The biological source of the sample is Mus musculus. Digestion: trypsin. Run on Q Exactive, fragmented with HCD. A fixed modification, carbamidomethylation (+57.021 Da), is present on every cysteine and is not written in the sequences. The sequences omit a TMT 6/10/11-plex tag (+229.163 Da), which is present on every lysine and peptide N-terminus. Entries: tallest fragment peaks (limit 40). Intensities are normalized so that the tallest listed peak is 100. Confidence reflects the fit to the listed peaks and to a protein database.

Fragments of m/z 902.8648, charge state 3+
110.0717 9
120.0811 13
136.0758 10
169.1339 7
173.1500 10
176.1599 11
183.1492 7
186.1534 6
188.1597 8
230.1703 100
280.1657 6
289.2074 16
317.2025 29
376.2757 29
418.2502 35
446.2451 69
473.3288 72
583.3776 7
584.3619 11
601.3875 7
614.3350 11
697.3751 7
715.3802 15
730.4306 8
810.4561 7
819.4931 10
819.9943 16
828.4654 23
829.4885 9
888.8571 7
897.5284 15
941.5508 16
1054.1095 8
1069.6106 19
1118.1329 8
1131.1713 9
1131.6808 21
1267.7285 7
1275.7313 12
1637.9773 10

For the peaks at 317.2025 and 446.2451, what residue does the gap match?
gap=129.0426; residue=glutamate (E); residue mass=129.0426

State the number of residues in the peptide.
20 residues.

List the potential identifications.
SEPATLLQPVTIREIVEQPK 99%

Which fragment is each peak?
230.1703 tag ion, 289.2074 a1+, 317.2025 b1+, 376.2757 y1+, 418.2502 a2+, 446.2451 b2+, 473.3288 y2+, 583.3776 y3-H2O+, 584.3619 y3-NH3+, 601.3875 y3+, 614.3350 b4+, 697.3751 b5-H2O+, 715.3802 b5+, 730.4306 y4+, 810.4561 b6-H2O+, 819.4931 y12++, 819.9943 y12++ isotope, 828.4654 b6+, 941.5508 b7+, 1069.6106 b8+, 1131.1713 y18++, 1131.6808 y18++ isotope, 1637.9773 y12+

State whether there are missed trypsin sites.
Cleavage did not occur after R13; the total is 1.